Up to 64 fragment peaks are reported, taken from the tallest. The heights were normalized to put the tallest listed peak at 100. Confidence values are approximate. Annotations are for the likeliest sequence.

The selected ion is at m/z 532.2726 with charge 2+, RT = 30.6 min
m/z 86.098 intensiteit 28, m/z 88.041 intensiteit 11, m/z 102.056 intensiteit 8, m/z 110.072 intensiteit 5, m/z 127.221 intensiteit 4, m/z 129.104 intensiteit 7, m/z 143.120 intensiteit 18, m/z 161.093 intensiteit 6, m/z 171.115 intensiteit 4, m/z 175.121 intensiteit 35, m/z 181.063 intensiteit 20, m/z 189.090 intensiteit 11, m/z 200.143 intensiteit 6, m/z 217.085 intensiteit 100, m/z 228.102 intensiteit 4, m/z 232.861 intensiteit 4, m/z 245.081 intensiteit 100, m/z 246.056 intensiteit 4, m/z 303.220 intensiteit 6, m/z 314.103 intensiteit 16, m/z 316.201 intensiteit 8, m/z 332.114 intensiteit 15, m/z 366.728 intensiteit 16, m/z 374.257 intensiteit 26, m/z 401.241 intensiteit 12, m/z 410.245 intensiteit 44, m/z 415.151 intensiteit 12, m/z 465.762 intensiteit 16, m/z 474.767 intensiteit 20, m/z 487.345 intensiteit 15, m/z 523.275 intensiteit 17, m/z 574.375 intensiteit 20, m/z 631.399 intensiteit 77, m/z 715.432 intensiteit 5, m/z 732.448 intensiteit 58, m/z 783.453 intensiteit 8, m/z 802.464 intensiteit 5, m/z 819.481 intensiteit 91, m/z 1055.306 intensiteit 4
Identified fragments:
- 175.121: y1 +R
- 303.220: y2 +K
- 374.257: y3 +A
- 487.345: y4 +I
- 574.375: y5 +S
- 631.399: y6 +G
- 316.201: y6 2+
- 732.448: y7 +T
- 366.728: y7 2+
- 819.481: y8 +S
- 410.245: y8 2+
- 474.767: y9 2+ +E
- 245.081: b2 +DE
- 332.114: b3 +S
- 401.241: y8-H2O 2+
- 465.762: y9-H2O 2+
- 314.103: b3-H2O
- 415.151: b4-H2O
- 88.041: a1
- 217.085: a2
- 523.275: prec-H2O 2+
- 161.093: ST-CO internal
- 189.090: ST internal
- 200.143: AK internal
- 86.098: imm(L/I)
- 102.056: imm(E)
Ranked matches:
* DESTGSIAKR | confident
Formula: C42H74N14O18; Calculated mass: 1062.5306 Da; Error: +0.1 ppm; Share of listed intensity explained: 89%; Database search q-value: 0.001; Measured neutral mass: 1062.531 Da; Peptide ends: one end was not made by the enzyme; Residues whose order the peaks leave open: none

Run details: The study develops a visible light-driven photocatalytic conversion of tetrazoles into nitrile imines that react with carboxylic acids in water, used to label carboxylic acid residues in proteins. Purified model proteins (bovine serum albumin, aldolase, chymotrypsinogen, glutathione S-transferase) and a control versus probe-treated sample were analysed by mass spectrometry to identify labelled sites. Sample details: material: aldolase protein. The digest was prepared with trypsin. The technique used to fragment the peptides was HCD.